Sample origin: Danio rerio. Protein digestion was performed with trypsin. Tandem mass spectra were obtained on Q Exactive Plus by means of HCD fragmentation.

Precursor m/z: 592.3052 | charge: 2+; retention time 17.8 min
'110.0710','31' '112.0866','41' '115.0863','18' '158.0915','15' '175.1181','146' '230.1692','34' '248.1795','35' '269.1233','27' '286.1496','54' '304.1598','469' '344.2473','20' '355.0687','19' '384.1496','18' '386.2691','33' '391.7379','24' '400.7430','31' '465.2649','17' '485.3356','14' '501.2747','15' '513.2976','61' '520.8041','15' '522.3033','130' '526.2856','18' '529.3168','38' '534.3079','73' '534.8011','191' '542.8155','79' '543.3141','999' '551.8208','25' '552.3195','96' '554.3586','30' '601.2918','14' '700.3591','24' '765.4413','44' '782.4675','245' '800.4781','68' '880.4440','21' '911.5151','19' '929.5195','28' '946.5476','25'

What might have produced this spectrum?
[+229.1629]-RVS[+79.9663]IDER
Certainty: firm, 99%

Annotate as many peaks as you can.
112.0866 → Imm-R-NH3
158.0915 → y1-NH3
175.1181 → y1
230.1692 → tag ion
286.1496 → y2-H2O
304.1598 → y2
386.2691 → b1
391.7379 → b5-H3PO4(2+)
485.3356 → b2
543.3141 → p-H3PO4(2+)
554.3586 → b3-H3PO4
601.2918 → y5-H3PO4
700.3591 → y6-H3PO4
782.4675 → b5-H3PO4
880.4440 → b5
911.5151 → b6-H3PO4

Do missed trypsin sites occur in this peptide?
Yes; the enzyme missed 1, after R1.